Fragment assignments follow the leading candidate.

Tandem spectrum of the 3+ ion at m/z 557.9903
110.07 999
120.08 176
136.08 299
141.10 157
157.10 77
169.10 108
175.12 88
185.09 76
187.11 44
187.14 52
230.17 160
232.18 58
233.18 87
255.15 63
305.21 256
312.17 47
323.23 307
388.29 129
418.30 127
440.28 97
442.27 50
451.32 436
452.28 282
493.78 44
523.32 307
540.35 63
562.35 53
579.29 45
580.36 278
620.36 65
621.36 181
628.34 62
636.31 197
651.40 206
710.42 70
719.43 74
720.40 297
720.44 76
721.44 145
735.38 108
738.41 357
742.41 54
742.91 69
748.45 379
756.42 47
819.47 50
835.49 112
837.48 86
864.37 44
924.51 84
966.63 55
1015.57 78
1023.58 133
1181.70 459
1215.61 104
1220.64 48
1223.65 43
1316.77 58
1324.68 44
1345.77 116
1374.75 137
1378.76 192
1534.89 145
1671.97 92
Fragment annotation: y1 (451.32), y2 (580.36), y3 (651.40), y4 (748.45), y5 (835.49), b1 (452.28), b2 (523.32), b4 (738.41), b5 (837.48), b6 (924.51), y2-H2O (562.35), b4-H2O (720.40), b5-H2O (819.47), a4 (710.42), imm(F) (120.08), cleaved tag (305.21)
Assignment: (+304.21)-FAQSVSPAEK(+304.21), 0.99
Theoretical neutral mass: 1670.9489 Da; Error: +0.1 ppm; Share of listed intensity explained: 36%; Backbone bonds with an ion: 8 of 9; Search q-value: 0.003; Protein match: Fascin (Fscn1, P85845); Protein's organism: Rattus norvegicus; Neutral mass: 1670.949 Da; Cleavage: one end was not made by the enzyme; Order not fixed by the main ion series: Q3-S4

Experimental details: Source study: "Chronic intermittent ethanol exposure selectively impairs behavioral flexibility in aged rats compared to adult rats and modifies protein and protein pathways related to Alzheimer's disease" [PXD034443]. Sample from Rattus norvegicus. Recorded for this sample: material: hippocampus; time: aged (70 weeks old at start); tmt mix: ethanol gavage and water gavage rats; fraction: 7. The peptides result from digestion with trypsin. MS used: Q Exactive HF.